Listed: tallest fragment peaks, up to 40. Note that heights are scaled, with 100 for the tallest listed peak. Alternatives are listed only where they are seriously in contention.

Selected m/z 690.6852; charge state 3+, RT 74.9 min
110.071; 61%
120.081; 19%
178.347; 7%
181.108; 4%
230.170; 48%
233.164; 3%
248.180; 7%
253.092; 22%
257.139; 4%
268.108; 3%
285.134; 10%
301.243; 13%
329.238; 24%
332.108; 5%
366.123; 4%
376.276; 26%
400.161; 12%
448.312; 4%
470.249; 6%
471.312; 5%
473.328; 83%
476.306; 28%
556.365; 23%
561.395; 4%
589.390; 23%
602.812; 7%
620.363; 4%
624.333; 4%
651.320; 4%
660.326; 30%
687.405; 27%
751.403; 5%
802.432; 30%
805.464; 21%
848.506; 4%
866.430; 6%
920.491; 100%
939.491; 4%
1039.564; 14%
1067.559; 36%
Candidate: (tmt)-VFITDDFHDMM(ox)PK(tmt), highly likely
Molecular formula: C88[13C]8H146N18[15N]2O26S2; Theoretical neutral mass: 2069.0368 Da; Intensity explained: 94%; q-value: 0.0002; Precursor neutral mass: 2069.034 Da; Order not fixed by the main ion series: T4-D5
Assigned peaks:
110.071; 61% [imm H]
120.081; 19% [imm F]
178.347; 7% [unknown]
181.108; 4% [unknown]
230.170; 48% [tag ion]
233.164; 3% [unknown]
248.180; 7% [unknown]
253.092; 22% [internal-HD]
257.139; 4% [internal-FH-CO]
268.108; 3% [unknown]
285.134; 10% [internal-FH]
301.243; 13% [a1+]
329.238; 24% [b1+]
332.108; 5% [internal-TDD]
366.123; 4% [unknown]
376.276; 26% [y1+]
400.161; 12% [internal-DFH]
448.312; 4% [a2+]
470.249; 6% [unknown]
471.312; 5% [unknown]
473.328; 83% [y2+]
476.306; 28% [b2+]
556.365; 23% [y3-CH4SO+]
561.395; 4% [a3+]
589.390; 23% [b3+]
602.812; 7% [b8++]
620.363; 4% [y3+]
624.333; 4% [unknown]
651.320; 4% [b9-H2O++]
660.326; 30% [b9++]
687.405; 27% [y4-CH4SO+]
751.403; 5% [y4+]
802.432; 30% [y5-CH4SO+]
805.464; 21% [b5+]
848.506; 4% [unknown]
866.430; 6% [y5+]
920.491; 100% [b6+]
939.491; 4% [y6-CH4SO+]
1039.564; 14% [a7+]
1067.559; 36% [b7+]

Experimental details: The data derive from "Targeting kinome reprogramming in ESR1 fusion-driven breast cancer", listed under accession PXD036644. The study's record names Homo sapiens and Mus musculus. Sample conditions: material: patient-derived xenograft tumor; clinical group: ER-positive breast cancer; fraction: 05. Peptides were produced with trypsin as the protease. Instrument and fragmentation method: LTQ Orbitrap, HCD.